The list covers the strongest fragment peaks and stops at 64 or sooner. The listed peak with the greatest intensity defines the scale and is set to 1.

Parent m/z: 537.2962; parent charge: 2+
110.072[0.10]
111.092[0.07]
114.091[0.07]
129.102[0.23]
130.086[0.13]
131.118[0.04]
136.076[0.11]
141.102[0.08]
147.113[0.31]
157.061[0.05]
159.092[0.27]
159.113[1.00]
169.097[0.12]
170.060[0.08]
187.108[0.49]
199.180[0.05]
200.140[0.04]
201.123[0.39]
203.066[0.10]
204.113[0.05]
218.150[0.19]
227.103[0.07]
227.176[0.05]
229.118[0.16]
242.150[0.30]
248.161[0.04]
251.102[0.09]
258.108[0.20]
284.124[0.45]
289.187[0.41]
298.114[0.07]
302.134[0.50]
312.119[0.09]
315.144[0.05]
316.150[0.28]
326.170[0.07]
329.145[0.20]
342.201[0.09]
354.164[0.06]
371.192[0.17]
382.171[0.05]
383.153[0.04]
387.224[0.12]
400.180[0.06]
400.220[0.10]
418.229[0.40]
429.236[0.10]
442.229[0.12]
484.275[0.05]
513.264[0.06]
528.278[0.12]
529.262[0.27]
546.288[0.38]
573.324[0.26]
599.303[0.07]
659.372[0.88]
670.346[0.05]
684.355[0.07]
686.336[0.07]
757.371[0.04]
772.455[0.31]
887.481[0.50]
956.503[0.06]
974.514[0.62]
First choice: VSDILQEAAK
Confidence: 99%
Modified residues: none; Mass error: +1.3 ppm; Share of listed intensity explained: 81%; Backbone bonds with an ion: 9 of 9; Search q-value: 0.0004; Measured neutral mass: 1072.578 Da; Residues whose order the peaks leave open: none
Peak identities: a2 159.11; y6 659.37; y9 974.51; y8 887.48; b3 302.13; b2 187.11; b3-H2O 284.12; y3 289.19; y4 418.23; y2-NH3 201.12; y5 546.29; y1 147.11; y7 772.46; internal-LQ 242.15; internal-SDI 316.15; y5-NH3 529.26; y1-H2O 129.10; internal-QE 258.11; internal-QEA 329.15; y2 218.15; internal-LQE 371.19; internal-DI 229.12; y1-NH3 130.09; internal-LQEA 442.23; y5-H2O 528.28; b2-H2O 169.10; y4-H2O 400.22; internal-SDIL 429.24; internal-SD 203.07; internal-DIL 342.20; internal-QEAA 400.18; y9-H2O 956.50; internal-IL-CO 199.18; internal-ILQE 484.28; internal-IL 227.18; y2-H2O 200.14

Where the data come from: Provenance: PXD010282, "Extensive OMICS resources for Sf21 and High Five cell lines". The study's record names Spodoptera frugiperda and Trichoplusia ni. The digesting enzyme was trypsin. The software merged each recognised isotope cluster into one peak at charge 1.